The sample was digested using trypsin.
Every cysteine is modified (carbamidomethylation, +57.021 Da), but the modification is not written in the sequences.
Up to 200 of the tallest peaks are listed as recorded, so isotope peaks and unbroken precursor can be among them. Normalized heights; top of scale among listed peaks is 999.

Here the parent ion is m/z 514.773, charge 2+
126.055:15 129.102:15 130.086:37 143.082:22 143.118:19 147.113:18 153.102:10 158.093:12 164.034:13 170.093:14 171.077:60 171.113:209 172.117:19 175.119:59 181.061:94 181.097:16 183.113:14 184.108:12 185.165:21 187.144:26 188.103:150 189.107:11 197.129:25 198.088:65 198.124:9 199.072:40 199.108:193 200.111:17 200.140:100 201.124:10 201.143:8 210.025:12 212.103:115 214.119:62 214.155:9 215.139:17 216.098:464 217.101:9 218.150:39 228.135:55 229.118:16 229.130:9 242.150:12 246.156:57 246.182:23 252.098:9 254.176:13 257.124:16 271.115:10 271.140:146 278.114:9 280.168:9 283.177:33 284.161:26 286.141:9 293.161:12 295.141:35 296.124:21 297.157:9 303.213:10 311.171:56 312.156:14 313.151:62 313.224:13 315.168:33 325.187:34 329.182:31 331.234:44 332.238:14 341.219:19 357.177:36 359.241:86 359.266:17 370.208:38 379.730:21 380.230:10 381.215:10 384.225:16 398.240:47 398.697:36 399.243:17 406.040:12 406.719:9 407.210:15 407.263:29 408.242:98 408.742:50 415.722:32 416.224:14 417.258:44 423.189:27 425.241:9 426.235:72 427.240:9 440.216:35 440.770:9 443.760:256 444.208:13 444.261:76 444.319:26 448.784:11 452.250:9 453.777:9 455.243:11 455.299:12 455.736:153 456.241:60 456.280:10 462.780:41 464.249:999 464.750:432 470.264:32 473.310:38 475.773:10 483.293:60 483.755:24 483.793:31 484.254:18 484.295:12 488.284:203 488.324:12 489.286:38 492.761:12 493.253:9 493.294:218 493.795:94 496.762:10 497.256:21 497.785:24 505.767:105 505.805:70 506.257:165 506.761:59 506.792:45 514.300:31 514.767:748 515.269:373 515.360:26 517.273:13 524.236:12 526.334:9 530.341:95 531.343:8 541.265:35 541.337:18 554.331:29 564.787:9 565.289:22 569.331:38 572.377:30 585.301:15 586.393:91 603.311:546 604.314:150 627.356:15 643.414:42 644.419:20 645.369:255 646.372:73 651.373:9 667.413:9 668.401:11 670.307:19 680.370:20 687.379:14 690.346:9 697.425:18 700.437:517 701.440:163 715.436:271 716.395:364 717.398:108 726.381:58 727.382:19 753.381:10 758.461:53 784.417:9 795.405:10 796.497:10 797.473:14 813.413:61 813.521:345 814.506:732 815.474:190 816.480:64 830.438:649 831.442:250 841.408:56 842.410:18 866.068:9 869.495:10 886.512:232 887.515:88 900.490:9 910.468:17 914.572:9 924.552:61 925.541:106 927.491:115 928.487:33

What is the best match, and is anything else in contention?
TPNLDELAR
Chance of being right: 0.99
Other possibilities: none found

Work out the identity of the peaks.
175.119 is y1 | 246.156 is y2 | 359.241 is y3 | 488.284 is y4 | 603.311 is y5 | 716.395 is y6 | 830.438 is y7 | 415.722 is y7(2+) | 927.491 is y8 | 464.249 is y8(2+) | 199.108 is b2 | 313.151 is b3 | 426.235 is b4 | 541.265 is b5 | 670.307 is b6 | 158.093 is y1-NH3 | 229.130 is y2-NH3 | 585.301 is y5-H2O | 813.413 is y7-NH3 | 406.719 is y7-H2O(2+) | 407.210 is y7-NH3(2+) | 910.468 is y8-NH3 | 455.243 is y8-H2O(2+) | 455.736 is y8-NH3(2+) | 181.097 is b2-H2O | 295.141 is b3-H2O | 296.124 is b3-NH3 | 524.236 is b5-NH3 | 171.113 is a2 | 398.240 is a4 | 505.767 is precursor-H2O(2+) | 506.257 is precursor-NH3(2+) | 184.108 is int. PN-CO | 200.140 is int. NL-CO | 201.124 is int. LD-CO | 212.103 is int. PN | 228.135 is int. NL | 229.118 is int. LD | 325.187 is int. PNL | 440.216 is int. PNLD | 172.117 is a2 13C | 200.111 is b2 13C | 201.143 is int. NL-CO 13C | 399.243 is a4 13C | 416.224 is y7(2+) 13C | 427.240 is b4 13C | 456.241 is y8-NH3(2+) 13C | 464.750 is y8(2+) 13C | 489.286 is y4 13C | 506.761 is precursor-NH3(2+) 13C | 604.314 is y5 13C | 717.398 is y6 13C | 831.442 is y7 13C | 928.487 is y8 13C
Another precursor seems to contribute: NTLGAQILAK/2 at m/z 514.81, with 147.113 is y1 | 216.098 is b2 | 218.150 is y2 | 329.182 is b3 | 331.234 is y3 | 444.319 is y4 | 572.377 is y5 | 643.414 is y6 | 700.437 is y7 | 813.521 is y8 | 914.572 is y9